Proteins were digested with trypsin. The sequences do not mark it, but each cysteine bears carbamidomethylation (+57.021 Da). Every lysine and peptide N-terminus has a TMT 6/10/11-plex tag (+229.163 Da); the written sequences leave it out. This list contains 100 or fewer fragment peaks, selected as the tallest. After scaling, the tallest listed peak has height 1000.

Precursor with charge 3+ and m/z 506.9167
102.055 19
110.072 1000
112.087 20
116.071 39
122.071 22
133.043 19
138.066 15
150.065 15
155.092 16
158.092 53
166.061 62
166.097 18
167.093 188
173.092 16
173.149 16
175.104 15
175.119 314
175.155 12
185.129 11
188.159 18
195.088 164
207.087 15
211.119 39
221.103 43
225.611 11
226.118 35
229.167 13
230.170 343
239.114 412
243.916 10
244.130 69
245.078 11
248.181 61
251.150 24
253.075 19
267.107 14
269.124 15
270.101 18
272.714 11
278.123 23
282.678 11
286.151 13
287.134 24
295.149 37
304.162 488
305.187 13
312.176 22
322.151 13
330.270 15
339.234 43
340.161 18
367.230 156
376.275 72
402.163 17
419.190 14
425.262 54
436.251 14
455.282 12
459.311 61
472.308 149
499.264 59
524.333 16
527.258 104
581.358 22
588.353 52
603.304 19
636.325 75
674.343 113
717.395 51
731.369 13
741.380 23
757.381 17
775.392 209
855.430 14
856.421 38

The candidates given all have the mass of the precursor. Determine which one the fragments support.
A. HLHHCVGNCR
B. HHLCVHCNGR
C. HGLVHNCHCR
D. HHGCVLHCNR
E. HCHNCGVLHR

Answer: E

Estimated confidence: very strong
Fragment assignments: 110.07 is H immonium | 230.17 is cleaved tag | 175.12 is y1 | 367.23 is b1 | 527.26 is b2 | 636.33 is a3 | 499.26 is a2 | 425.26 is y3 | 158.09 is y1-NH3 | 339.23 is a1 | 295.15 is y2-NH3 | 741.38 is y6 | 581.36 is y5 | 312.18 is y2 | 112.09 is R-NH3 immonium | 133.04 is C(cam) immonium | 524.33 is y4 | 855.43 is y7